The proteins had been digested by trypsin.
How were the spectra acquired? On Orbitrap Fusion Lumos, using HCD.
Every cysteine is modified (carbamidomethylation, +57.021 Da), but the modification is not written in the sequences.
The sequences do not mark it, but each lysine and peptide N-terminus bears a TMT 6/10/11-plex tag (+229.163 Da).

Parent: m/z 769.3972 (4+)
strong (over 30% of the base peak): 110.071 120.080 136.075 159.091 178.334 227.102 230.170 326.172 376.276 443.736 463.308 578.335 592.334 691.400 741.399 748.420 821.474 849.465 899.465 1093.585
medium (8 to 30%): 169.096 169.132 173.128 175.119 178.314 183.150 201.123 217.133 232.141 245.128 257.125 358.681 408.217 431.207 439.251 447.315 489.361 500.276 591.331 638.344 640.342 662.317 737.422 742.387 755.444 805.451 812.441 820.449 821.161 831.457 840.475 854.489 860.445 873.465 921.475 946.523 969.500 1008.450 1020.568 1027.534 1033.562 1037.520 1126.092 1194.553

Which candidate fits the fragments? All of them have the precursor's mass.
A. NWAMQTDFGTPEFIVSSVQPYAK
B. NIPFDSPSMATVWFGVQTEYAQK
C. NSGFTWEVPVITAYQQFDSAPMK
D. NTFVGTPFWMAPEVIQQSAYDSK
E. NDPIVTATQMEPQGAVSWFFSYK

NTFVGTPFWMAPEVIQQSAYDSK, listed as D. Matched fragment ions of the b and y series: 3 for A, 1 for B, 1 for C, 13 for D and 1 for E.

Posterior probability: 99%
Fragment assignments:
mz,ion
120.08,immonium F
136.08,immonium Y
159.09,immonium W
169.10,int(AP)
217.13,int(PF-CO)
227.10,int(PE)
230.17,cleaved tag
245.13,int(PF)
257.13,int(QQ)
326.17,int(PEV)
376.28,y1
431.21,int(PFW)
463.31,y2
578.34,y3
592.33,b3
691.40,b4
741.40,y4
748.42,b5
812.44,y5
821.47,a6
831.46,b6-H2O
849.47,b6
899.47,y6
946.52,b7
1027.53,y7
1093.59,b8